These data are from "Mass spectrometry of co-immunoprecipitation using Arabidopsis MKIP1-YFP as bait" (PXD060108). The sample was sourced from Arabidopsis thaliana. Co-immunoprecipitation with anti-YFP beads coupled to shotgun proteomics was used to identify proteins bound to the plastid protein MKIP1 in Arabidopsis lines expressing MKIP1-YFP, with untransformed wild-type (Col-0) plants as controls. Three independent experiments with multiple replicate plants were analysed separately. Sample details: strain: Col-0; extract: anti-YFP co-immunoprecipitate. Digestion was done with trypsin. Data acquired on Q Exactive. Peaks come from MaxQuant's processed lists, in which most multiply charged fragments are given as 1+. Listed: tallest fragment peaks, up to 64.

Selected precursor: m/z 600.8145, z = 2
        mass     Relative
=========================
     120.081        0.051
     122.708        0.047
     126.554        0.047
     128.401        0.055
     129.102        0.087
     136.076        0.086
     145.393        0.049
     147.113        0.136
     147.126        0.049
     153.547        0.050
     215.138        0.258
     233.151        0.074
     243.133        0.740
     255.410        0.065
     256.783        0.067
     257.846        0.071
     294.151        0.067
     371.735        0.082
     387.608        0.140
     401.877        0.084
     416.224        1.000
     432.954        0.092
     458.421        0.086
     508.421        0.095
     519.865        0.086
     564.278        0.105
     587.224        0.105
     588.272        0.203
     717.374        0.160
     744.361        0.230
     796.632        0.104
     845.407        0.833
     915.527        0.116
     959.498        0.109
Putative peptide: LEITGVGDPSGR (high, 90%)
Modifications: none
Chemical formula: C50H85N15O19
Theoretical neutral mass: 1199.6146 Da
Matched intensity: 58%
Bonds covered: 5 of 11
Order taken from the database: L1-E2, G5-V6, G7-D8, P9-R12
Fragment assignments: y4 = 416.224 | y9 = 845.407 | b2 = 243.133 | a2 = 215.138 | y8 = 744.361 | y6 = 588.272